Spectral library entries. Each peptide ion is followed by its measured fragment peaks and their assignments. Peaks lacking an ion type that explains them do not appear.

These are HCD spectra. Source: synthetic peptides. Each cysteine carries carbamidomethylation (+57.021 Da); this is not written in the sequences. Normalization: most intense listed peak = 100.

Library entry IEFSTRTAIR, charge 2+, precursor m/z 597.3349
112.087	7 "immonium R-NH3"
120.081	25 "immonium F"
158.092	9 "y1-NH3"
175.119	95 "y1"
207.113	4 "internal-FS-CO"
215.139	66 "a2"
235.107	5 "internal-FS"
243.134	68 "b2"
271.176	4 "y2-NH3"
288.203	4 "y2"
308.698	3 "y5++"
359.236	8 "y3"
390.200	4 "b3"
402.738	8 "y7++"
460.288	21 "y4"
467.267	7 "y8-H2O++"
467.760	13 "y8-NH3++"
476.272	100 "y8++"
531.789	3 "y9-H2O++"
540.794	19 "y9++"
588.331	28 "precursor-H2O++"
599.362	12 "y5-NH3"
700.411	19 "y6-NH3"
734.383	6 "b6"
787.443	52 "y7-NH3"
804.475	3 "y7"
878.474	11 "a8"
906.470	19 "b8"
934.511	69 "y8-NH3"
951.538	4 "y8"
991.557	29 "a9"
1019.549	20 "b9"
1063.553	39 "y9-NH3"
Match probability: 99%

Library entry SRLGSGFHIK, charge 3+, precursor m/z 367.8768
110.071	97 "immonium H"
112.086	8 "immonium R-NH3"
120.081	100 "immonium F"
129.102	91 "y1-H2O"
130.086	43 "y1-NH3"
147.113	57 "y1"
199.132	23 "y3++"
223.155	43 "internal-HI-CO"
227.114	54 "b2-NH3"
240.135	6 "internal-LGS-H2O"
242.185	7 "y2-H2O"
244.140	47 "b2"
251.150	42 "internal-HI"
258.145	10 "internal-LGS"
260.196	27 "y2"
272.666	7 "y4++"
285.134	26 "internal-FH"
329.229	10 "a3"
342.155	39 "internal-GFH"
357.227	10 "b3"
361.873	7 "precursor-H2O+++"
362.206	7 "precursor-NH3+++"
386.250	11 "a4"
397.256	28 "y3"
414.246	53 "b4"
421.717	9 "b8++"
429.188	9 "internal-SGFH"
455.243	7 "internal-GFHI"
473.284	11 "a5"
483.266	10 "b5-H2O"
501.275	11 "b5"
540.289	10 "b6-H2O"
544.324	11 "y4"
558.299	47 "b6"
601.345	17 "y5"
677.371	37 "a7"
687.357	7 "b7-H2O"
705.368	33 "b7"
745.399	6 "y7"
Match probability: 99%

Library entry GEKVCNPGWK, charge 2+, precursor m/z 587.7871
129.102	100 "y1-H2O"
130.085	11 "y1-NH3"
147.113	33 "y1"
159.075	9 "a2"
159.091	11 "immonium W"
187.070	9 "b2"
297.154	7 "b3-H2O"
315.164	16 "b3"
333.190	11 "y2"
341.161	5 "internal-PGW"
386.237	6 "a4"
390.213	5 "y3"
396.223	13 "b4-H2O"
414.234	46 "b4"
486.237	7 "y8-NH3++"
487.268	39 "y4"
494.755	93 "y8++"
514.741	6 "b9++"
559.277	11 "y9++"
574.260	12 "b5"
578.783	57 "precursor-H2O++"
601.309	22 "y5"
670.307	5 "b6-H2O"
671.286	5 "b6-NH3"
688.306	13 "b6"
761.340	93 "y6"
825.358	6 "b8-NH3"
842.387	14 "b8"
860.409	75 "y7"
988.509	18 "y8"
1000.462	6 "a9"
1028.468	20 "b9"
Match probability: 99%

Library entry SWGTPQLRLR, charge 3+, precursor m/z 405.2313
159.077	1 "internal-GT"
159.092	2 "immonium W"
175.119	4 "y1"
246.124	21 "a2"
274.119	9 "b2"
383.240	6 "y6-NH3++"
391.754	11 "y6++"
442.277	3 "y7++"
461.783	12 "y8-H2O++"
470.788	100 "y8++"
540.364	1 "y4-NH3"
555.318	1 "y9-NH3++"
563.828	6 "y9++"
765.473	2 "y6-NH3"
782.498	1 "y6"
Match probability: 99%

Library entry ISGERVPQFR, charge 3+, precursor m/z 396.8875
112.087	9 "immonium R-NH3"
117.066	4 "internal-SG-CO"
120.081	23 "immonium F"
145.061	11 "internal-SG"
158.092	14 "y1-NH3"
159.077	6 "internal-GE-CO"
173.129	12 "a2"
175.119	39 "y1"
187.071	13 "internal-GE"
198.123	4 "internal-PQ-CO"
201.124	9 "b2"
226.119	19 "internal-PQ"
274.104	8 "internal-SGE"
274.152	5 "y4++"
305.160	11 "y2-NH3"
322.186	9 "y2"
343.171	8 "internal-GER"
373.187	5 "internal-PQF"
393.224	4 "y6-NH3++"
401.738	14 "y6++"
430.204	27 "internal-SGER"
442.240	4 "internal-GERV"
450.246	6 "y3"
466.258	3 "y7++"
494.770	24 "y8++"
529.276	24 "y9-H2O++"
538.286	98 "y9++"
547.299	100 "y4"
629.340	3 "y5-NH3"
646.367	29 "y5"
785.441	12 "y6-NH3"
914.486	3 "y7-NH3"
971.501	3 "y8-NH3"
Match probability: 99%